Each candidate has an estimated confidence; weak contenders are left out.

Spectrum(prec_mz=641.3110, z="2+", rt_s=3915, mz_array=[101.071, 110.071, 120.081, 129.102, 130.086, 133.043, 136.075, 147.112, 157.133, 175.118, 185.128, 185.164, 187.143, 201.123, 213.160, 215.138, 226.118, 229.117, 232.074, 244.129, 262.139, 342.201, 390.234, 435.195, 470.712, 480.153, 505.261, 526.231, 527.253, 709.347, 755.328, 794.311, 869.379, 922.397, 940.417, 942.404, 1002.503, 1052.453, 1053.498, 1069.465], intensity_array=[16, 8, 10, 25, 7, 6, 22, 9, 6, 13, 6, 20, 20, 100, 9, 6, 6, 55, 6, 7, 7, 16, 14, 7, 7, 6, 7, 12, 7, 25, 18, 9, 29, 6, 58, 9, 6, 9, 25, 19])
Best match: DIIAC(cam)GFDKDK (confident, 99%)
Calculated mass: 1280.6071 Da | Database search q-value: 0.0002 | Stretches of unproven order: D1-I2, G6-F7
Ion assignments:
* 147.112 = y1
* 262.139 = y2
* 390.234 = y3
* 505.261 = y4
* 709.347 = y6
* 869.379 = y7
* 435.195 = y7 2+
* 940.417 = y8
* 470.712 = y8 2+
* 1053.498 = y9
* 527.253 = y9 2+
* 229.117 = b2
* 342.201 = b3
* 129.102 = y1-H2O
* 130.086 = y1-NH3
* 244.129 = y2-H2O
* 922.397 = y8-H2O
* 201.123 = a2
* 157.133 = int(IA-CO)
* 185.128 = int(IA)
* 232.074 = int(AC(cam))
* 480.153 = int(C(cam)GFD)
* 120.081 = imm(F)
* 133.043 = imm(C(cam))

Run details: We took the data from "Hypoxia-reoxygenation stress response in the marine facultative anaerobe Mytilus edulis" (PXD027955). Biological source: Mytilus edulis. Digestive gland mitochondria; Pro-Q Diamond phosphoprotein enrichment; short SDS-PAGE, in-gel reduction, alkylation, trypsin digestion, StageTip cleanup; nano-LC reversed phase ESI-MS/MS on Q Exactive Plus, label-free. Recorded for this sample: material: digestive gland mitochondria; extract: phosphoprotein enrichment; treatment: normoxic control. Protease used: trypsin.